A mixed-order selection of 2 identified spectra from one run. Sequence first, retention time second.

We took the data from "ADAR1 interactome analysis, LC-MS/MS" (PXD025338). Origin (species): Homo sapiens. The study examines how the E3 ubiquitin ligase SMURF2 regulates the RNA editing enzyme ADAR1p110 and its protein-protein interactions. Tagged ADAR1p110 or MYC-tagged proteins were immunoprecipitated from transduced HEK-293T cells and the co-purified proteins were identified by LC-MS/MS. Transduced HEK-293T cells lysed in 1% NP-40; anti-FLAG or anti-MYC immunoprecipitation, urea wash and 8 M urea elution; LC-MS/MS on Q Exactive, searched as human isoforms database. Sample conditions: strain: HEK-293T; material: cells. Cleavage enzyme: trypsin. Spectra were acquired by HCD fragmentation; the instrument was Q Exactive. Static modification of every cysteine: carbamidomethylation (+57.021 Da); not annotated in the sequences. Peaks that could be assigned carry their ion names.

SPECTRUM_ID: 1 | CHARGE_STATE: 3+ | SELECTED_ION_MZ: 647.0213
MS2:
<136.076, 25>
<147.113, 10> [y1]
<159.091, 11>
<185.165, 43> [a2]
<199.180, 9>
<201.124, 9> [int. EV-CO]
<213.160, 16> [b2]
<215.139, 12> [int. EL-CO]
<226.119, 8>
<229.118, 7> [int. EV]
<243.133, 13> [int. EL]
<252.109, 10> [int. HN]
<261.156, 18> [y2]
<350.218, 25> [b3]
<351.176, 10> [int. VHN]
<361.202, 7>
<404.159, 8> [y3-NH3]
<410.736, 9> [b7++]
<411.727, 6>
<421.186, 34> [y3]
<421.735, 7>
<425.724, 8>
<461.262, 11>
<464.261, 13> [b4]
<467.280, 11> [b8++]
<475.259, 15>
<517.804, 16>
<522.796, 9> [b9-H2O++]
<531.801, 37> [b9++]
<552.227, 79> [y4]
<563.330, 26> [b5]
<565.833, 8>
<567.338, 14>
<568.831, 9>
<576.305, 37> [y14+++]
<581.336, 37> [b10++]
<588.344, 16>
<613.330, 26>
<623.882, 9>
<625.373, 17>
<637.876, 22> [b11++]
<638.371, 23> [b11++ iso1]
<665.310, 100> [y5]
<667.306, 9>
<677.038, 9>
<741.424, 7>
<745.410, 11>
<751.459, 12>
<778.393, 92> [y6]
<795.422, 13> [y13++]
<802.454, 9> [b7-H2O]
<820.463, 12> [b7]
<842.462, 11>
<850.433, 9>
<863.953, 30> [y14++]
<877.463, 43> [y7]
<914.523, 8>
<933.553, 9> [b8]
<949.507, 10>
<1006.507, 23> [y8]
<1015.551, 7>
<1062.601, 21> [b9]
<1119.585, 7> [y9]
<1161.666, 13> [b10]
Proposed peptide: LVHNVKELEVLLMCNK, probability 0.99
tR = 63.9 min

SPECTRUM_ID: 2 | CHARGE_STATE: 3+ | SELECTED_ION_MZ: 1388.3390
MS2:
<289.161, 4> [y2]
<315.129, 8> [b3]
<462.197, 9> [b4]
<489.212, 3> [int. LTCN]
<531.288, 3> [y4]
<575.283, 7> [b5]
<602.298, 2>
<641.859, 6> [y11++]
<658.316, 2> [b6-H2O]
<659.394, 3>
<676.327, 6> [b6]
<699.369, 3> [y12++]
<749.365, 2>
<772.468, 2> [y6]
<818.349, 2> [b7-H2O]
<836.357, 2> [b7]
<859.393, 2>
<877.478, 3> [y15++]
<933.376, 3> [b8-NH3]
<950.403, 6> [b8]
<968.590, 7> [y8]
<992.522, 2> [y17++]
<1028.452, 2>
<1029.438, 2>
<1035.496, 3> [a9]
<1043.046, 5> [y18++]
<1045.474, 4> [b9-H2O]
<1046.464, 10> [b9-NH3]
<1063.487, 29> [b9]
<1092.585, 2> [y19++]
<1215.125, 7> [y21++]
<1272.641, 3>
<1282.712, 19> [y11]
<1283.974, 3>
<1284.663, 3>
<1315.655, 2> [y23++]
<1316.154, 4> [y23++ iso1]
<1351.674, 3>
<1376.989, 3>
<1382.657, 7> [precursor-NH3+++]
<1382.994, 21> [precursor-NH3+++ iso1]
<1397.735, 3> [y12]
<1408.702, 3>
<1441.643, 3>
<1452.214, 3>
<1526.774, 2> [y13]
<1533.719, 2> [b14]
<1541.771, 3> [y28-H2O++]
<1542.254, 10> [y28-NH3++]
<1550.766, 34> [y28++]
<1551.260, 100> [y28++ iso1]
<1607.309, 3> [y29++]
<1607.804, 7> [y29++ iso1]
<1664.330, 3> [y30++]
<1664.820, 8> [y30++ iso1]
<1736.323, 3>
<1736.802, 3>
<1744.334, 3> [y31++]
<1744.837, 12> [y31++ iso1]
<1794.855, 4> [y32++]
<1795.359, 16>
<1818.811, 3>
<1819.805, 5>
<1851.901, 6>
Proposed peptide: NAEFLTCNIPTSNASNNMVTTEKVEN[Deamidated]GQEPVIKLENR, probability 0.99
tR = 56.3 min